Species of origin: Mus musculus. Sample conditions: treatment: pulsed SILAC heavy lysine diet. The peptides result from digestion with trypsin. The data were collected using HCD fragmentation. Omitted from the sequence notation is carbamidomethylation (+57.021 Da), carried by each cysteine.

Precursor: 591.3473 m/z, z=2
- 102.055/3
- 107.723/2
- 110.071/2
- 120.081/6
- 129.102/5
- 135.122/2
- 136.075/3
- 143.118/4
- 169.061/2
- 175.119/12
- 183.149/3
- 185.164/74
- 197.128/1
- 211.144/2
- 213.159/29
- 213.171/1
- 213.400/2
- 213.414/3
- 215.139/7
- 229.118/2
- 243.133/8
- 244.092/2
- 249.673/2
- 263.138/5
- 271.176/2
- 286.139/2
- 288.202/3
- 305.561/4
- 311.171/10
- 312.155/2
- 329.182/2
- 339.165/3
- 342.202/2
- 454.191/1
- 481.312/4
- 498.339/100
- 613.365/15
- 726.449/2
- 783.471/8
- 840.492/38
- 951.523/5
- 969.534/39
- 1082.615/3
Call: VLEGGIDPILR
Confidence: very strong
Other candidates: none
Modifications: none | Molecular formula: C53H92N14O16 | Precursor mass error: -1.3 ppm | Share of listed intensity explained: 86% | Bond coverage: 9 of 10 | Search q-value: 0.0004 | Observed mass: 1180.680 Da | Cleavage: one end was not made by the enzyme
Ions assigned: 102.055 (imm E), 175.119 (y1), 183.149 (internal-PI-CO), 185.164 (a2), 211.144 (internal-PI), 213.159 (b2), 215.139 (internal-LE-CO), 229.118 (internal-ID), 243.133 (internal-LE), 244.092 (internal-EGG), 271.176 (y2-NH3), 286.139 (internal-GID), 288.202 (y2), 342.202 (b3), 481.312 (y4-NH3), 498.339 (y4), 613.365 (y5), 726.449 (y6), 783.471 (y7), 840.492 (y8), 951.523 (y9-H2O), 969.534 (y9), 1082.615 (y10)